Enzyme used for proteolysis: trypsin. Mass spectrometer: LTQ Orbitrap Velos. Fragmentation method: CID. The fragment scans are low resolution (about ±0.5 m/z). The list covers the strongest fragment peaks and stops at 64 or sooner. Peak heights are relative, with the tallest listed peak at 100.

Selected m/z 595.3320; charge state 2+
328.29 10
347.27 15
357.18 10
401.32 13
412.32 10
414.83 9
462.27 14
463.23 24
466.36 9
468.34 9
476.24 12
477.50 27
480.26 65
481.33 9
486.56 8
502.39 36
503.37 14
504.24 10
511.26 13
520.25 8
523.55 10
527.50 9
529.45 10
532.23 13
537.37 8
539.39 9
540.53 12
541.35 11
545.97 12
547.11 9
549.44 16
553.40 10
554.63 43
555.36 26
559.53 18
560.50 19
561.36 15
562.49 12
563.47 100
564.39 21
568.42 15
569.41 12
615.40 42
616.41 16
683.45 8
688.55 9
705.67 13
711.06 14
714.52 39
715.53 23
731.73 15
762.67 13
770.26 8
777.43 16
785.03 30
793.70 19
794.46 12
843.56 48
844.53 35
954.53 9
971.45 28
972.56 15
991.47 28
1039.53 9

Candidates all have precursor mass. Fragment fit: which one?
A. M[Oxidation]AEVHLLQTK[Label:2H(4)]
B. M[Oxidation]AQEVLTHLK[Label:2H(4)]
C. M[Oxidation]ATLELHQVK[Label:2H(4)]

Candidate B.

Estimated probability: 99%
Peak annotations: 401.32 y3 | 502.39 y4 | 615.40 y5 | 714.52 y6 | 843.56 y7 | 486.56 y8 2+ | 347.27 b3 | 476.24 b4 | 1039.53 b9 | 503.37 y4 13C | 616.41 y5 13C | 715.53 y6 13C